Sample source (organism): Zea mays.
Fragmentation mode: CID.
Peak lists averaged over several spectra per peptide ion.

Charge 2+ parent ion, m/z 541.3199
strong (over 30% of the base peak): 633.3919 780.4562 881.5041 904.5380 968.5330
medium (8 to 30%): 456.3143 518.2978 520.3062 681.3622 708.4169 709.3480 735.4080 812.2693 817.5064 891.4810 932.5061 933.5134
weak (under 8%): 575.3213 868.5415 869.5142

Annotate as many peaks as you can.
520.3062: y4
633.3919: y5 +L
780.4562: y6 +F
881.5041: y7 +T
968.5330: y8 +S
709.3480: b6
456.3143: y4-CH4SO
817.5064: y7-CH4SO
904.5380: y8-CH4SO
681.3622: a6

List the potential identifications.
1) ISTFLM(+15.99)LIK (prob. 99%)

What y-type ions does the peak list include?
y4, y5, y6, y7 and y8.

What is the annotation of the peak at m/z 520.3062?
Ion y4 is the peak at m/z 520.3062: the last 4 residues (MLIK), charge 1+.